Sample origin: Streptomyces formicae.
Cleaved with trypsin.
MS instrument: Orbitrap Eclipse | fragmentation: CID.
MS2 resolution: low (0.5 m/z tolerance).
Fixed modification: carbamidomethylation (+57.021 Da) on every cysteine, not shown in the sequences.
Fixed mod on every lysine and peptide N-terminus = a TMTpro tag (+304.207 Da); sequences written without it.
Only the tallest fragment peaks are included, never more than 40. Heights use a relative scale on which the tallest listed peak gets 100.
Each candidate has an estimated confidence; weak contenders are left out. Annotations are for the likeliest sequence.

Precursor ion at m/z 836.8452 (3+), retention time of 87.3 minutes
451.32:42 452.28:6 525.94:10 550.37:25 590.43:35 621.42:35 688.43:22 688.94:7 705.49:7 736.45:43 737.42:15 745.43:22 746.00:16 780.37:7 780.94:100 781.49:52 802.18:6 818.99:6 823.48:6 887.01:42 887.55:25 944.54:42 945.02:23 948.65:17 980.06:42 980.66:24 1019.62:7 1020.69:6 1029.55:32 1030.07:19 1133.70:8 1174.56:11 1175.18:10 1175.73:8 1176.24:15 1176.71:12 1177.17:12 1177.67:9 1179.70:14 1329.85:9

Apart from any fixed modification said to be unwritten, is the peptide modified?
No modification to report.

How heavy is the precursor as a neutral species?
First m/z − 1.00728, then × 3: 2507.514 Da.

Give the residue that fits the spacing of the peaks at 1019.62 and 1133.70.
The interval measures 114.08 and matches asparagine (N), residue mass 114.04.

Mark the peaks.
451.32 = y1, 550.37 = y2, 621.42 = y3, 736.45 = y4, 948.65 = y6, 1019.62 = y7, 1133.70 = y8, 1329.85 = y10, 525.94 = b4(2+), 1179.70 = b5, 590.43 = b5(2+), 688.43 = b7(2+), 745.43 = b8(2+), 780.94 = b9(2+), 944.54 = b12(2+), 980.06 = b13(2+), 1029.55 = b14(2+), 452.28 = y1 M+1

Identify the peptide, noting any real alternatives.
KAIEEPVNAIVDAVK (99%)

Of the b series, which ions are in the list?
b4, b5, b7, b8, b9, b12, b13 and b14.

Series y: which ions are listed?
y1, y2, y3, y4, y6, y7, y8 and y10.